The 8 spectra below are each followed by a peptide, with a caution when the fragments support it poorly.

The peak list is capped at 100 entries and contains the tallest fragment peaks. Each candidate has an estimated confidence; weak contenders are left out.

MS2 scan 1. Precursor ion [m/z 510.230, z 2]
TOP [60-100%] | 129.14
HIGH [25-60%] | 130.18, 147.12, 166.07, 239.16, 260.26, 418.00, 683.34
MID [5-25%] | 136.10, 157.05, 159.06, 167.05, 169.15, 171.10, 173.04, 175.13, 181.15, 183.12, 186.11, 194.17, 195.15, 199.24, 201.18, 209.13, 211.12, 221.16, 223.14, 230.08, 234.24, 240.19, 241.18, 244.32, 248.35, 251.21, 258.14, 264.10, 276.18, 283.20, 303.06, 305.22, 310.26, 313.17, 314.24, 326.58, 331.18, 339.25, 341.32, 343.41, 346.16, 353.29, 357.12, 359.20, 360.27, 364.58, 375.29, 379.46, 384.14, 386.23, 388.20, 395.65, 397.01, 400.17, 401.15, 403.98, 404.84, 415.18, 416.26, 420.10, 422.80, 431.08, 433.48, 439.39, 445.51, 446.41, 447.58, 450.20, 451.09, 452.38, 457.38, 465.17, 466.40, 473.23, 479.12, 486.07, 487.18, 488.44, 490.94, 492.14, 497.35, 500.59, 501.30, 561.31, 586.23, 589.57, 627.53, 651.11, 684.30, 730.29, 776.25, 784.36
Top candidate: HTPVS(ph)PSSK (prob. 95%)
What each peak is: [(147.12, "y1 +K"), (234.24, "y2 +S"), (418.00, "y4 +PS"), (239.16, "b2 +HT"), (129.14, "y1-H2O"), (586.23, "y6-H3PO4"), (683.34, "y7-H3PO4"), (784.36, "y8-H3PO4"), (221.16, "b2-H2O"), (211.12, "a2"), (501.30, "precursor-H2O++")]

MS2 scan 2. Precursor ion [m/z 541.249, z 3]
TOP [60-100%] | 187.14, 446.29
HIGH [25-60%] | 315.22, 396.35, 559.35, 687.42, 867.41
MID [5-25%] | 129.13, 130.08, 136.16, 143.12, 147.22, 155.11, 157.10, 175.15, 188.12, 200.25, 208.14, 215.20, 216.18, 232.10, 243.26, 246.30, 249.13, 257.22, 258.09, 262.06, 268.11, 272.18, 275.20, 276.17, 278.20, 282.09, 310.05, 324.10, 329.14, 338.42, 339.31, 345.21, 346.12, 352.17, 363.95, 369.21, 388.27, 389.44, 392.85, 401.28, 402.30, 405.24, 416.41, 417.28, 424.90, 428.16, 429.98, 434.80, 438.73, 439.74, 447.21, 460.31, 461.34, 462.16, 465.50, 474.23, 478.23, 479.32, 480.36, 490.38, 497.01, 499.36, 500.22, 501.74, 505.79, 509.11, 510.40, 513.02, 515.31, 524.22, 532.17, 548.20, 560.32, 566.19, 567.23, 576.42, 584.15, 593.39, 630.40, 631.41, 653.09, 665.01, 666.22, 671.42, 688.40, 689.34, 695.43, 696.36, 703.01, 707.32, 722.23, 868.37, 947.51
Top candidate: GSHSQSSS(ph)PGALTLGR (prob. 90%) or GSHSQSS(ph)SPGALTLGR (prob. 5%)
Same sequence; the site is what is uncertain.
What each peak is under the best match: [(175.15, "y1 +R"), (232.10, "y2 +G"), (345.21, "y3 +L"), (446.29, "y4 +T"), (559.35, "y5 +L"), (630.40, "y6 +A"), (687.42, "y7 +G"), (392.85, "y8++ +P"), (282.09, "b3 +GSH"), (369.21, "b4 +S"), (249.13, "b5++ +Q"), (584.15, "b6 +S"), (532.17, "b11++"), (157.10, "y1-H2O"), (566.19, "b6-H2O"), (567.23, "b6-NH3"), (447.21, "y4 13C"), (560.32, "y5 13C"), (688.40, "y7 13C")]

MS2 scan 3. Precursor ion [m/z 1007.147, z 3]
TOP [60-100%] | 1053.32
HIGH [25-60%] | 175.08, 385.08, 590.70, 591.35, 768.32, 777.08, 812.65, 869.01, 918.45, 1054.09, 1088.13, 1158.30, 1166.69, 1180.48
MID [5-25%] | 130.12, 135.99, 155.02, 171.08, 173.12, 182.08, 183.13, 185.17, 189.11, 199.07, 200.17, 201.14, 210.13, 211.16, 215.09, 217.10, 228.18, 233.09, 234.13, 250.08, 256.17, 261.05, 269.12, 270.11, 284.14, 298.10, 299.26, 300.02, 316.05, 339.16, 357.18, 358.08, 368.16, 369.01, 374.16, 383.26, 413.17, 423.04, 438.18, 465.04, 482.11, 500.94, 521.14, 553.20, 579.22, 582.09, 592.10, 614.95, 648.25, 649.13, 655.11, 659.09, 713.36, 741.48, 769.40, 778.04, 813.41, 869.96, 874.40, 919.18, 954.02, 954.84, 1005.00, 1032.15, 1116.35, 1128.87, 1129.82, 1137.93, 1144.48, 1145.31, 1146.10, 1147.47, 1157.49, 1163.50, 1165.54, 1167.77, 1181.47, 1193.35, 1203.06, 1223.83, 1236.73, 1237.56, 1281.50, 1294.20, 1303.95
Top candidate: no confident match

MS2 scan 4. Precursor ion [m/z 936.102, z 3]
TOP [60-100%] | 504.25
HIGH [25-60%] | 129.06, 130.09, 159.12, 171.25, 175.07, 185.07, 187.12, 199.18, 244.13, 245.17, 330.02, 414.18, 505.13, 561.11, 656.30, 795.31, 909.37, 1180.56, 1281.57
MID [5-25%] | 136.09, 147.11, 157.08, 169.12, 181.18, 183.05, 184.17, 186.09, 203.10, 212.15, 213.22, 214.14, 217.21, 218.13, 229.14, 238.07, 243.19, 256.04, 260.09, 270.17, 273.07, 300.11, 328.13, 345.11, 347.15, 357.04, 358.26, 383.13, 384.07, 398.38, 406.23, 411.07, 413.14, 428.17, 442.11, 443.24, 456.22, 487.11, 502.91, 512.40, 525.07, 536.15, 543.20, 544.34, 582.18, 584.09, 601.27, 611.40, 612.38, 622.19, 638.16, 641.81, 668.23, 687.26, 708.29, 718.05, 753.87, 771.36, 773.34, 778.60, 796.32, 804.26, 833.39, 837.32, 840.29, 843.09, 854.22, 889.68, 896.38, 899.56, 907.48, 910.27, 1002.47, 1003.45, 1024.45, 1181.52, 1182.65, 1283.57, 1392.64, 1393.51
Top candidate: TTPTGWT(ph)LDQCIQTGVDNPGHPFIK (prob. 50%) or TTPT(ph)GWTLDQCIQTGVDNPGHPFIK (prob. 20%) or TT(ph)PTGWTLDQCIQTGVDNPGHPFIK (prob. 15%) or TTPTGWTLDQCIQT(ph)GVDNPGHPFIK (prob. 5%)
Same sequence; the site is what is uncertain.
What each peak is under the best match: [(147.11, "y1 +K"), (260.09, "y2 +I"), (504.25, "y4 +PF"), (795.31, "y7 +PGH"), (909.37, "y8 +N"), (1024.45, "y9 +D"), (1180.56, "y11 +GV"), (1281.57, "y12 +T"), (641.81, "y12++"), (203.10, "b2 +TT"), (300.11, "b3 +P"), (129.06, "y1-H2O"), (185.07, "b2-H2O"), (383.13, "b4-H2O"), (840.29, "b8-H3PO4"), (833.39, "b15-H2O++"), (843.09, "b16-H3PO4++"), (175.07, "a2"), (159.12, "imm. W"), (505.13, "y4 13C"), (796.32, "y7 13C"), (910.27, "y8 13C"), (1181.52, "y11 13C")]

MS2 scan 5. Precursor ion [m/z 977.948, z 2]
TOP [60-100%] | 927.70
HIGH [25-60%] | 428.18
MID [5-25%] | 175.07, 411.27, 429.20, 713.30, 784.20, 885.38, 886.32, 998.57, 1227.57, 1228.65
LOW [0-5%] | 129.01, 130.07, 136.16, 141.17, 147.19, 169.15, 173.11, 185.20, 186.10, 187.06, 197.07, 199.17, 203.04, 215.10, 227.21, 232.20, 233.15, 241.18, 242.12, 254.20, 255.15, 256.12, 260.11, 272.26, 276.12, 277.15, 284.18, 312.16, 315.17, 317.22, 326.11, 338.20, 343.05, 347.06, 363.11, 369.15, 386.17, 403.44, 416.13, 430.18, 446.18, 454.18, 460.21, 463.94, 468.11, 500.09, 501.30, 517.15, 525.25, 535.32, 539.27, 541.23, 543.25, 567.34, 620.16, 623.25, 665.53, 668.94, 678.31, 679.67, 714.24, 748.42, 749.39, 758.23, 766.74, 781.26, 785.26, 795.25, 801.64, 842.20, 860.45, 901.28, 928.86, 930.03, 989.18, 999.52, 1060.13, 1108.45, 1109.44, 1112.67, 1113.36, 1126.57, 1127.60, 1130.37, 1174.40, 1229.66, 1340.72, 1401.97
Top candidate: ACGDS(ph)TLTQITAGLDPVGR (prob. 50%) or ACGDST(ph)LTQITAGLDPVGR (prob. 45%)
Same sequence; the site is what is uncertain.
What each peak is under the best match: [(428.18, "y4"), (543.25, "y5 +D"), (713.30, "y7 +GL"), (885.38, "y9 +TA"), (998.57, "y10 +I"), (1126.57, "y11 +Q"), (1227.57, "y12 +T"), (1340.72, "y13 +L"), (347.06, "b4"), (525.25, "y5-H2O"), (416.13, "b5-H3PO4"), (517.15, "b6-H3PO4"), (429.20, "y4 13C"), (714.24, "y7 13C"), (886.32, "y9 13C"), (999.52, "y10 13C")]

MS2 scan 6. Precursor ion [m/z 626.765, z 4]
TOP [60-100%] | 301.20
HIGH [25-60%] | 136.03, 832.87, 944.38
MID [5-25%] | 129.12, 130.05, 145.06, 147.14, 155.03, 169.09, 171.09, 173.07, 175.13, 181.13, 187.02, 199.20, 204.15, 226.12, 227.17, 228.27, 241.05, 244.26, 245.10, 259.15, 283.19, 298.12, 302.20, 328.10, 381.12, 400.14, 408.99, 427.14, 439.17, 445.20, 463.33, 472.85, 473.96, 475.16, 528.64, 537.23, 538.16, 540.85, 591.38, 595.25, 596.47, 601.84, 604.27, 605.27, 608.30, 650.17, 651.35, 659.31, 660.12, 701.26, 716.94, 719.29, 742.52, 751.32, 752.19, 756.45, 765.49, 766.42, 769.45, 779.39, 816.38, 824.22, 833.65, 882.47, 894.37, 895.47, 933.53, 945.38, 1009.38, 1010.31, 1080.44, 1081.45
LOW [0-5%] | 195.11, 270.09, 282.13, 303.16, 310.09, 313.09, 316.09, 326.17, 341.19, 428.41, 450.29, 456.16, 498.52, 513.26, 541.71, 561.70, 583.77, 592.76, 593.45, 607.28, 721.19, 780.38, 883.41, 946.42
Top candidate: EGEEPTVYS(ph)DDEEPKDETARK (prob. 98%)
What each peak is: [(147.14, "y1 +K"), (475.16, "y4 +TAR"), (604.27, "y5 +E"), (719.29, "y6 +D"), (944.38, "y8 +PK"), (601.84, "y10++ +EE"), (659.31, "y11++ +D"), (716.94, "y12++ +D"), (187.02, "b2 +EG"), (316.09, "b3 +E"), (445.20, "b4 +E"), (742.52, "b7 +PTV"), (129.12, "y1-H2O"), (751.32, "y13-H3PO4++"), (832.87, "y14-H3PO4++"), (169.09, "b2-H2O"), (298.12, "b3-H2O"), (427.14, "b4-H2O"), (136.03, "imm. Y"), (945.38, "y8 13C")]

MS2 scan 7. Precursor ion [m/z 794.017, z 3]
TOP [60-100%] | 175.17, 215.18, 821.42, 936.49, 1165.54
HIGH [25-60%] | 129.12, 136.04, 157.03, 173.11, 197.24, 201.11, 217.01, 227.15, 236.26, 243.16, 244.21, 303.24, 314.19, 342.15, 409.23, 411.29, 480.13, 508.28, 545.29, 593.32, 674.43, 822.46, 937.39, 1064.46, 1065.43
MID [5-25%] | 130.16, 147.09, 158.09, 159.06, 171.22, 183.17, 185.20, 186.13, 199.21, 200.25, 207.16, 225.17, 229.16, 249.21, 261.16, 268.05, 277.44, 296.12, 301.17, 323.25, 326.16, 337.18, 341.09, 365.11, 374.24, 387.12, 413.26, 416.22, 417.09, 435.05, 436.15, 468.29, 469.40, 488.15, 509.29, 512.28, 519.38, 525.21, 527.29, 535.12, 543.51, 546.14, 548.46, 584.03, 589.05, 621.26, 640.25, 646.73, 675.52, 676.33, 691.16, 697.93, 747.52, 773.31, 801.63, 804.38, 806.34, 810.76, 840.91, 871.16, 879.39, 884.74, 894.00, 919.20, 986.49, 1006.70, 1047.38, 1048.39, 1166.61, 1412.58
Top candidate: ELALS(ph)S(ph)PEDLTQDFEELKR (prob. 99%)
What each peak is: [(175.17, "y1 +R"), (303.24, "y2 +K"), (416.22, "y3 +L"), (545.29, "y4 +E"), (674.43, "y5 +E"), (821.42, "y6 +F"), (411.29, "y6++"), (936.49, "y7 +D"), (1064.46, "y8 +Q"), (1165.54, "y9 +T"), (810.76, "y13++"), (894.00, "y14++ +S(ph)"), (243.16, "b2 +EL"), (314.19, "b3 +A"), (157.03, "y1-H2O"), (527.29, "y4-H2O"), (225.17, "b2-H2O"), (409.23, "b4-H2O"), (215.18, "a2"), (546.14, "y4 13C"), (675.52, "y5 13C"), (822.46, "y6 13C"), (937.39, "y7 13C"), (1065.43, "y8 13C"), (1166.61, "y9 13C")]

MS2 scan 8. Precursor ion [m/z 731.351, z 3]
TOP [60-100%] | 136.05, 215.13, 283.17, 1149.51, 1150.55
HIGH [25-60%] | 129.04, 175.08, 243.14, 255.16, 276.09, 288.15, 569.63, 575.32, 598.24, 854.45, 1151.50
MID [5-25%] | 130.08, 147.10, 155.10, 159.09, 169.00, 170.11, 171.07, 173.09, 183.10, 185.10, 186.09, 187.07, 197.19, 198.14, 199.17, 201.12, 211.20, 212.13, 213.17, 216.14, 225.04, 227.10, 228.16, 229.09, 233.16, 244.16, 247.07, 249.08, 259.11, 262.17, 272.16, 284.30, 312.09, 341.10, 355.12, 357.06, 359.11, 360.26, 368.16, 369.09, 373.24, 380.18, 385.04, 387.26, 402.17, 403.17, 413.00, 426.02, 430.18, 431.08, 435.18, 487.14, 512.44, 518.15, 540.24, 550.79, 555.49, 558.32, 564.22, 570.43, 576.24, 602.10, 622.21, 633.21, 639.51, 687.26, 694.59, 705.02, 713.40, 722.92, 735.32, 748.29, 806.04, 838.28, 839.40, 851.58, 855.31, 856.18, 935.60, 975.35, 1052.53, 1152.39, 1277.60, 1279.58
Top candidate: ELY(ph)PGQFKPTICHYFIR (prob. 99%)
What each peak is: [(175.08, "y1 +R"), (288.15, "y2 +I"), (435.18, "y3 +F"), (598.24, "y4 +Y"), (735.32, "y5 +H"), (838.28, "y6 +C"), (1052.53, "y8 +TI"), (1149.51, "y9 +P"), (575.32, "y9++"), (1277.60, "y10 +K"), (639.51, "y10++"), (569.63, "y14+++"), (975.35, "y15++ +Y(ph)"), (243.14, "b2 +EL"), (225.04, "b2-H2O"), (622.21, "b5-H2O"), (215.13, "a2"), (136.05, "imm. Y")]

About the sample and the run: This one is from Mus musculus. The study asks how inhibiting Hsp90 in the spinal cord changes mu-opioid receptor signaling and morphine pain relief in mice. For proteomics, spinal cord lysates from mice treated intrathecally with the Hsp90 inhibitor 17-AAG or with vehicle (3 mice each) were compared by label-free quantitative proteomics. Instrument: Orbitrap Fusion Lumos. Fragment tolerance: 0.5 m/z.